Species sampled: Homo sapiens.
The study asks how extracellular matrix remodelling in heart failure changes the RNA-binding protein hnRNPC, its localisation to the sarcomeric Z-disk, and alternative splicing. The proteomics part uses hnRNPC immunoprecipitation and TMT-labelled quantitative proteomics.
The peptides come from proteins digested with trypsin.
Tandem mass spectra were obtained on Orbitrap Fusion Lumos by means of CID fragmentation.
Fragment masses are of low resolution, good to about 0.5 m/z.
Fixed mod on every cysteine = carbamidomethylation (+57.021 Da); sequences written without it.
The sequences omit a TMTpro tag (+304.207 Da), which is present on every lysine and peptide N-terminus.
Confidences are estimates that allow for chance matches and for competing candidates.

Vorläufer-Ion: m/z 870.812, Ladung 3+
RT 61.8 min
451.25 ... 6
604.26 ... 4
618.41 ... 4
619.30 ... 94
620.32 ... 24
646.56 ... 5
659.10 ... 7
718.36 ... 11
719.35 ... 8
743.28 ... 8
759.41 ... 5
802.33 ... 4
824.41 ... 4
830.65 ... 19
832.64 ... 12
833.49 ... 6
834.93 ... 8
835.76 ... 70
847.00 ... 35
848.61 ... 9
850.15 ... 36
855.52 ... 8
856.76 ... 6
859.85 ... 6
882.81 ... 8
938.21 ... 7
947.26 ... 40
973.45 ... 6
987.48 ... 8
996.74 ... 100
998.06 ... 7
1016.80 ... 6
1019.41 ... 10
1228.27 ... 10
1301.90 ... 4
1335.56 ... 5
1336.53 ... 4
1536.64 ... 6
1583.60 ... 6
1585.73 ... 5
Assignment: ATNQGGSVSGTASLEVEVPAK
Match confidence: 0.90
Close rivals: nothing close
Calculated monoisotopic mass: 2609.4158 Da
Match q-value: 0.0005
Protein: Titin (TTN, Q8WZ42)
Location: 31931-31951
Order taken from the database: A1-Q4, G5-V8, S9-A12, S13-E15, P19-A20
Annotation: {"451.25": "y1", "619.30": "y3", "620.32": "y3 isotope", "718.36": "y4", "719.35": "b4", "832.64": "b15++", "882.81": "b16++", "947.26": "b17++", "987.48": "b18-H2O++", "996.74": "b18++", "1019.41": "b8", "1335.56": "b12", "1336.53": "b12 isotope"}